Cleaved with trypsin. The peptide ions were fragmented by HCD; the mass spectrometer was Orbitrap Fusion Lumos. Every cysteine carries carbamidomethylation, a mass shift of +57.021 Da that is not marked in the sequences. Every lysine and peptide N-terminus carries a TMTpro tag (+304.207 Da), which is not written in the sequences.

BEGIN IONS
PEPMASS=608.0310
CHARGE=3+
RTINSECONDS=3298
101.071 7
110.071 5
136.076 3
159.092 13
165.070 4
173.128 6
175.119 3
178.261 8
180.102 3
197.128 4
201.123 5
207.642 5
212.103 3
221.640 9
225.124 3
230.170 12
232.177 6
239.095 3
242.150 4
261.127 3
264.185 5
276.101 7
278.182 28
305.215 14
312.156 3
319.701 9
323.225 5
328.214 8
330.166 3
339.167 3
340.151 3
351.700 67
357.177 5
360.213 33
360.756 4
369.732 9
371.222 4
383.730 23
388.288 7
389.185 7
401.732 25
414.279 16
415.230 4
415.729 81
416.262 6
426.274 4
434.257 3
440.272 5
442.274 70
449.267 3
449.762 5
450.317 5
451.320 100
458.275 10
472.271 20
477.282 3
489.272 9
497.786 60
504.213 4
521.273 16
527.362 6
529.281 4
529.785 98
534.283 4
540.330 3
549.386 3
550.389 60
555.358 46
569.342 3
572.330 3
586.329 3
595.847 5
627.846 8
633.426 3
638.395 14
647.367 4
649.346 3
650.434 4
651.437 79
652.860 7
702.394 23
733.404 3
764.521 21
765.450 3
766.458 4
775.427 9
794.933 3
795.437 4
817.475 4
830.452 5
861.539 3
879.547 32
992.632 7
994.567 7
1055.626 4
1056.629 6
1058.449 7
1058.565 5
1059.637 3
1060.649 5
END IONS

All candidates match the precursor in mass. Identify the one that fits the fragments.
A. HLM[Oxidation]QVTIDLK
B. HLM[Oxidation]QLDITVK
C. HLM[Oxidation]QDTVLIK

It is B, HLM[Oxidation]QLDITVK.

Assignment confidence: 99%
Peak identities:
101.071 imm(Q)
110.071 imm(H)
173.128 TV-CO internal
201.123 TV internal
221.640 b1++
242.150 QL internal
261.127 LM[Oxidation] internal
276.101 M[Oxidation]Q internal
278.182 b2++
305.215 whole tag
312.156 DIT-H2O internal
330.166 DIT internal
351.700 b3++
357.177 QLD internal
389.185 LM[Oxidation]Q internal
414.279 a1
415.729 b4++
442.274 b1
451.320 y1
472.271 b5++
504.213 M[Oxidation]QLD internal
521.273 b6-NH3++
527.362 a2
529.785 b6++
550.389 y2
555.358 b2
586.329 b7++
627.846 b8-H2O++
633.426 y3-H2O
638.395 b3-CH4SO
651.437 y3
702.394 b3
764.521 y4
766.458 b4-CH4SO
830.452 b4
861.539 y5-H2O
879.547 y5
992.632 y6
994.567 b6-CH4SO
1058.565 b6